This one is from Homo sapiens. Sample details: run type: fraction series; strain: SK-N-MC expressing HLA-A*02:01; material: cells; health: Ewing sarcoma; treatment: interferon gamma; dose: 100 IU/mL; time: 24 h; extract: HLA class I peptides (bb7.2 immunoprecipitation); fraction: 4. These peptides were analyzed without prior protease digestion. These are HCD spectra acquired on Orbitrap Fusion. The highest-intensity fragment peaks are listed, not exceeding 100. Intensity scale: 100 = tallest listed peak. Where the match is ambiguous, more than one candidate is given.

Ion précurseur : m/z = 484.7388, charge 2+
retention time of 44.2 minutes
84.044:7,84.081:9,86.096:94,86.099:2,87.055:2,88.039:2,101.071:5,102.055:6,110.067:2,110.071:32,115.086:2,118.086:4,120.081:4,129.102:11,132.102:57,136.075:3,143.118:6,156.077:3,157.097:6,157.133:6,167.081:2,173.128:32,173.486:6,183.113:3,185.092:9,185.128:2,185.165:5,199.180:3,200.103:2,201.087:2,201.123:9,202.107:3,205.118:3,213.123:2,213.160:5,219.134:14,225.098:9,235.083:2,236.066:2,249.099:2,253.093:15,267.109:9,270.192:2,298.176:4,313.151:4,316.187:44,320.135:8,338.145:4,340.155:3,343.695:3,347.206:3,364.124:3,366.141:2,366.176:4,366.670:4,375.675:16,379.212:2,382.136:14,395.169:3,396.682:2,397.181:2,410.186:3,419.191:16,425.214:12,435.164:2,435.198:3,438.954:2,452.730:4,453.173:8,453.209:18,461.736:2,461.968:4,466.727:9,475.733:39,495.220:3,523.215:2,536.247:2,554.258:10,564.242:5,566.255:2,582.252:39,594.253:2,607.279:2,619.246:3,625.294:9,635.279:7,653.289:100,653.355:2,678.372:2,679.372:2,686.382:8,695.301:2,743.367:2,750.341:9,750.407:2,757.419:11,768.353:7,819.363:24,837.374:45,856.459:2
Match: SLDHEAPSL
Confidence: 99%
Modifications: none
Chemical formula: C41H65N11O16
Theoretical neutral mass: 967.4611 Da
Intensity explained: 80%
Bond coverage: 6 of 8
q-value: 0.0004
Source protein: Zinc finger CCCH domain-containing protein 3 (ZC3H3, Q8IXZ2)
Protein positions: 885-893
Organism: Homo sapiens
Precursor neutral mass: 967.463 Da
Residues the ladder does not order: S1-L2, D3-H4
Interpreted peaks:
- 84.04: Imm-E-18
- 86.10: Imm-L/I
- 88.04: Imm-D
- 102.06: Imm-E
- 110.07: Imm-H
- 132.10: y_1
- 157.10: internal PS-28
- 167.08: internal PS-18
- 173.13: a_2
- 183.11: b_2-18
- 185.09: internal PS
- 201.09: internal EA
- 201.12: b_2
- 219.13: y_2
- 225.10: internal DH-28
- 249.10: internal HE-18
- 253.09: internal DH
- 267.11: internal HE
- 298.18: y_3-18
- 316.19: y_3
- 320.14: internal HEA-18
- 338.15: internal HEA
- 364.12: internal DHE-18
- 366.18: internal LDH
- 366.67: b_7-18^2
- 375.68: b_7^2
- 382.14: internal DHE
- 410.19: b_8-18^2
- 419.19: b_8^2
- 425.21: a_4
- 435.20: b_4-18
- 453.17: internal DHEA
- 453.21: b_4
- 475.73: parent-18^2
- 495.22: internal LDHE
- 554.26: a_5
- 564.24: b_5-18
- 582.25: b_5
- 625.29: a_6
- 635.28: b_6-18
- 653.29: b_6
- 750.34: b_7
- 768.35: y_7
- 819.36: b_8-18
- 837.37: b_8